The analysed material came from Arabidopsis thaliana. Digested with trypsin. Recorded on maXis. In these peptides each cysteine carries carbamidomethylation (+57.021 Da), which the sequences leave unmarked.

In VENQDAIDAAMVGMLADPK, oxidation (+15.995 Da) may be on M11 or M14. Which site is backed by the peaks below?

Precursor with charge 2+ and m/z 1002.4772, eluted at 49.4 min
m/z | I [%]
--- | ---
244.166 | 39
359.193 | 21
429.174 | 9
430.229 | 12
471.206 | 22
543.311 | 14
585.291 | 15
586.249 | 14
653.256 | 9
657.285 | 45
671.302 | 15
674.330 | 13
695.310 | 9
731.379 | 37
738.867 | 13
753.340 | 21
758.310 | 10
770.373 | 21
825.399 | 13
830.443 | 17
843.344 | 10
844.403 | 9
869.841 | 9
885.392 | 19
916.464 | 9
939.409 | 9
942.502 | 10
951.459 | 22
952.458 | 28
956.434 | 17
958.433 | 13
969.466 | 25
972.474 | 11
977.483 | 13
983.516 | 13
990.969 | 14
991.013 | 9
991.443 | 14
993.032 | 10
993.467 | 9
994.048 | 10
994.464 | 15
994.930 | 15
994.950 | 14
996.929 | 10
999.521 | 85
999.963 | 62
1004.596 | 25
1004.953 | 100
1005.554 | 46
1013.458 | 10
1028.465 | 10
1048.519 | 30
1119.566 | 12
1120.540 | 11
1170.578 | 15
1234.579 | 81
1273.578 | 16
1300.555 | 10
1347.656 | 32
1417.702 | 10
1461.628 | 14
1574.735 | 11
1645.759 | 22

With the modification at M11, the peptide reads VENQDAIDAAM(ox)VGMLADPK. A fit to y(7) at 731.379, y(8) at 830.443 and b(12) at 1273.578 is obtained with M11 and not with M14.

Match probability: 99%
Peak labels:
1234.579: y(12)
657.285: b(6)
244.166: y(2)
731.379: y(7)
1347.656: y(13)
1048.519: y(10)
1645.759: b(16)
753.340: b(7)-17
770.373: b(7)
359.193: y(3)
885.392: b(8)
956.434: b(9)
830.443: y(8)
1273.578: b(12)
1170.578: y(12)-64
1461.628: b(14)
543.311: y(5)
586.249: b(5)
674.330: y(13)^2
977.483: y(9)
1119.566: y(11)
430.229: y(4)
1574.735: b(15)
429.174: internal NQDA
993.467: prec-18^2
939.409: b(9)-17